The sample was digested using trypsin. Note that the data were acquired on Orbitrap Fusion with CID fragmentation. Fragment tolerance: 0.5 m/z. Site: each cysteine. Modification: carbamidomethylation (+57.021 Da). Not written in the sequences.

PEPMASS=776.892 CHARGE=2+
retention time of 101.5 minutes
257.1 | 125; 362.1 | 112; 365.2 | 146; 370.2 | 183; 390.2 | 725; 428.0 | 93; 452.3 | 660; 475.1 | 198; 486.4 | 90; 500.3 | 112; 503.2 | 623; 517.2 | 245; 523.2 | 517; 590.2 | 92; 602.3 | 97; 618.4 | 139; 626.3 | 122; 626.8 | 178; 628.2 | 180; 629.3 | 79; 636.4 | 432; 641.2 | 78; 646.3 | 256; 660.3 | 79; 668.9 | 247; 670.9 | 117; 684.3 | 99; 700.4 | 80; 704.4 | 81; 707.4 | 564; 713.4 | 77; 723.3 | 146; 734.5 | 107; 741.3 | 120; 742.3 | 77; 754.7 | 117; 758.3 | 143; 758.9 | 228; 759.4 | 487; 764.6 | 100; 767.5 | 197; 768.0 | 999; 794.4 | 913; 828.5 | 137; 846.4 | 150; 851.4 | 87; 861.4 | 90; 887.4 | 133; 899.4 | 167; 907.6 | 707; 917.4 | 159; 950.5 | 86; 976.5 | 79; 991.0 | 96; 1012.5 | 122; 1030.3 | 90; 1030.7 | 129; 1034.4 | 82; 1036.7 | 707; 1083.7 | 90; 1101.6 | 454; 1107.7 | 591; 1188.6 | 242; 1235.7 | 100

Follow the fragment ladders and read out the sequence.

The precursor sits at m/z 776.892 with charge 2+, so the neutral mass is 1551.769 Da.

In the y series, reading runs from the C-terminus and begins at water plus a proton (19.018):
y ion 365.2: +346.2 = a mass that would fit C(+57.02) + W
y ion 452.3: +87.1 = S
y ion 523.2: +70.9 = A
y ion 636.4: +113.2 = L/I
y ion 707.4: +71.0 = A
y ion 794.4: +87.0 = S
y ion 907.6: +113.2 = L/I
y ion 1036.7: +129.1 = E
y ion 1107.7: +71.0 = A
y ion 1235.7: +128.0 = K/Q
Spacing between the final y ion and MH+: 317.1 = a mass that would fit M + W

Start at 1.007 (a proton) and follow the b series from the N-terminus:
b ion 517.2: +516.2 = an unread stretch
b ion 646.3: +129.1 = E
b ion 759.4: +113.1 = L/I
b ion 846.4: +87.0 = S
b ion 917.4: +71.0 = A
b ion 1101.6: +184.2 = a mass that would fit A + L/I, or P + S
b ion 1188.6: +87.0 = S
MH+ minus water minus the last b ion: 346.2 = a mass that would fit C(+57.02) + W

What the steps support is <gap 317.1>(K/Q)AELSALAS<gap 346.2>; they leave the rest open. L = Leu or Ile.

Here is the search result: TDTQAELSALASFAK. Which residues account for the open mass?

317.1: TDT, 317.122 by calculation
346.2: FAK, 346.200 by calculation
The whole peptide comes to 1551.778 Da, against 1551.769 measured.

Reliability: almost certain
Assigned peaks:
768.0,precursor-H2O^2+
794.4,y8
907.6,y9
1036.7,y10
452.3,y4
1107.7,y11
707.4,y7
523.2,y5
759.4,b7
1101.6,b11
636.4,y6
646.3,b6
668.9,y13^2+
517.2,b5
1188.6,b12
628.2,b6-H2O
899.4,b9-H2O
917.4,b9
846.4,b8
365.2,y3
828.5,b8-H2O
1012.5,b10-H2O
741.3,b7-H2O
500.3,b5-NH3
1235.7,y12